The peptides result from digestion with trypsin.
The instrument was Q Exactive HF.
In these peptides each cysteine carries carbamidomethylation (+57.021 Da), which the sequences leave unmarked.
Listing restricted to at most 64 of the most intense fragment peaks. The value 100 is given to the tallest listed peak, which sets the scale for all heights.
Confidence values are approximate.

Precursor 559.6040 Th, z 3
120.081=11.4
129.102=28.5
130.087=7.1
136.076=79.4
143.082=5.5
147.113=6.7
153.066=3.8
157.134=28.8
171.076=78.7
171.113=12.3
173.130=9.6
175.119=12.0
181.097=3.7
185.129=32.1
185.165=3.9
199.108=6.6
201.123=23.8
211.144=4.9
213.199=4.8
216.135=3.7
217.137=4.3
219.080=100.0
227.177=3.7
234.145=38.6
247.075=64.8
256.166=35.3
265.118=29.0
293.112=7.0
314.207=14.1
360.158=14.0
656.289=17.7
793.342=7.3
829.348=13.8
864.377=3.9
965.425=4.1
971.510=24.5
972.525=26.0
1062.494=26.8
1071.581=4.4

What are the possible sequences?
DMLAALPTAHGYSDSK
Assignment confidence: 99%

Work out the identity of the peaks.
y1-H2O+ 129.102 | y1-NH3+ 130.087 | immonium Y 136.076 | internal AA 143.082 | y1+ 147.113 | internal LA-CO 157.134 | internal PT-CO 171.113 | internal PT-H2O 181.097 | internal LA 185.129 | internal PT 199.108 | internal LP 211.144 | y2-H2O+ 216.135 | a2+ 219.080 | y2+ 234.145 | b2+ 247.075 | internal LAA 256.166 | b3+ 360.158 | y6+ 656.289 | y7+ 793.342 | y8+ 864.377 | y9+ 965.425 | y10+ 1062.494

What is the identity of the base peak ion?
Peak at m/z 219.080, assigned a2+: the first 2 residues (DM), charge 1+, minus CO.